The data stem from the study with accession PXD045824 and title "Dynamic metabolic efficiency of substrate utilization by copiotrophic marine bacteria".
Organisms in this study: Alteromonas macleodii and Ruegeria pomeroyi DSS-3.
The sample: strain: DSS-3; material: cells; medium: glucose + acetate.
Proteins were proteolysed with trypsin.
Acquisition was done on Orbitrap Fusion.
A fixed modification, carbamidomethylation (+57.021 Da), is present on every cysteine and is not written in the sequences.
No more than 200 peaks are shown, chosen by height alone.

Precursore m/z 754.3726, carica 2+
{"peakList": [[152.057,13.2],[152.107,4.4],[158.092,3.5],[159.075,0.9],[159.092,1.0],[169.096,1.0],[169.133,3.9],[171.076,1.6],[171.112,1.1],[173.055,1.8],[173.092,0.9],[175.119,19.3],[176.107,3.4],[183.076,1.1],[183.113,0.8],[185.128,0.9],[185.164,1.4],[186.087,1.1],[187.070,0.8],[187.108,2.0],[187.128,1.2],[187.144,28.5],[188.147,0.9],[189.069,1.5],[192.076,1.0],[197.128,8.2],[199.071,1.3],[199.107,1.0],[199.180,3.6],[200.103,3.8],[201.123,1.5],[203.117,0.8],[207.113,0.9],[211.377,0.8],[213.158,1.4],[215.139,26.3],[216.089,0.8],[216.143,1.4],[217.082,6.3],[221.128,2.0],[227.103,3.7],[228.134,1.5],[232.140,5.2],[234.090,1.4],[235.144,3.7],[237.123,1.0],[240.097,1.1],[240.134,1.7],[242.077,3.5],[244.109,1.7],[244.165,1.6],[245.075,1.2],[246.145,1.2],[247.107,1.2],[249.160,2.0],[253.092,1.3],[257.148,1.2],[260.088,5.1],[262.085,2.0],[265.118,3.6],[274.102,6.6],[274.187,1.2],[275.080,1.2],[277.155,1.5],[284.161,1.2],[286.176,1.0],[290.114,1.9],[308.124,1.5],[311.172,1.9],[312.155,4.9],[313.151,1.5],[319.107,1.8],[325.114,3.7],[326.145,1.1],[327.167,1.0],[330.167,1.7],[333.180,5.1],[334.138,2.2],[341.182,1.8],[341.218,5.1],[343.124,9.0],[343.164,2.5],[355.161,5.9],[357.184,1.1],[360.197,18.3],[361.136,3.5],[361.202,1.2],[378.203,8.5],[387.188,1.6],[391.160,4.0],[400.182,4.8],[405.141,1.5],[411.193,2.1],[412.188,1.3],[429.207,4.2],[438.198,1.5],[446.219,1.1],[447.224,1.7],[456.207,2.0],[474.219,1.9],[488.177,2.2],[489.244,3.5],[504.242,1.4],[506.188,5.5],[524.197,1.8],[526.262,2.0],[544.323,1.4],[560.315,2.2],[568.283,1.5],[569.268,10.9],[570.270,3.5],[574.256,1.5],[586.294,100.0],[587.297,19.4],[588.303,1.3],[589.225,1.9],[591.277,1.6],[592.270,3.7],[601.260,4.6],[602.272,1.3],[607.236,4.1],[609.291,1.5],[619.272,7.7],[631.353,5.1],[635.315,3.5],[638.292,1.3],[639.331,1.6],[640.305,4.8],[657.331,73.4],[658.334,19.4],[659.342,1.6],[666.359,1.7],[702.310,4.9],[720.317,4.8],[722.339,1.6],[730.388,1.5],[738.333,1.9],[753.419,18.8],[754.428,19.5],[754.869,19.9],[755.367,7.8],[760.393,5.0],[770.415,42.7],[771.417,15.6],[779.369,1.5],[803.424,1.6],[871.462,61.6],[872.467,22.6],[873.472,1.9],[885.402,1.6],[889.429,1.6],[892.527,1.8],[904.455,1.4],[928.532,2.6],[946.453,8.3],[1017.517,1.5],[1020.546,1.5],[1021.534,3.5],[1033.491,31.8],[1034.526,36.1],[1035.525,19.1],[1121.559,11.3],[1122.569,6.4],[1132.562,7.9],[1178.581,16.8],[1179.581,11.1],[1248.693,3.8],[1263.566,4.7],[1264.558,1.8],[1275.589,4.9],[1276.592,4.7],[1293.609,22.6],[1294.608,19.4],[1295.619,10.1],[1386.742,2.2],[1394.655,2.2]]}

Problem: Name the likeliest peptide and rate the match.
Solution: {"LTDGSYTLAPEQGR": "secure, 99%"}

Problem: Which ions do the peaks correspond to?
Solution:
ion	m/z
y1 +R	175.119
y2 +G	232.140
y3 +Q	360.197
y4 +E	489.244
y5 +P	586.294
y6 +A	657.331
y7 +L	770.415
y8 +T	871.462
y9 +Y	1034.526
y10 +S	1121.559
y11 +G	1178.581
y12 +D	1293.609
y13 +T	1394.655
b2 +LT	215.139
b3 +D	330.167
b4 +G	387.188
b5 +S	474.219
b7 +YT	738.333
y1-NH3	158.092
y5-H2O	568.283
y5-NH3	569.268
y6-NH3	640.305
y12-H2O	1275.589
b2-H2O	197.128
b3-H2O	312.155
b5-H2O	456.207
b6-H2O	619.272
b7-H2O	720.317
a2	187.144
int(AP)	169.096
int(DG)	173.055
int(LA)	185.128
int(QG)	186.087
int(TD-H2O)	199.071
int(PE-CO)	199.107
int(TD)	217.082
int(PE)	227.103
int(YT-CO)	237.123
int(DGS-H2O)	242.077
int(YT-H2O)	247.107
int(DGS)	260.088
int(YT)	265.118
int(TDG)	274.102
int(TLA)	286.176
int(GSY-H2O)	290.114
int(GSY)	308.124
int(PEQ)	355.161
int(TDGS)	361.136
int(YTL)	378.203
a2 iso1	188.147
b2 iso1	216.143
y3 iso1	361.202
y5-NH3 iso1	570.270
y5 iso1	587.297
y5 iso2	588.303
y6 iso1	658.334
y6 iso2	659.342
y7 iso1	771.417
y8 iso1	872.467
y8 iso2	873.472
y9 iso1	1035.525
y10 iso1	1122.569
y11 iso1	1179.581
y12-H2O iso1	1276.592
y12 iso1	1294.608
y12 iso2	1295.619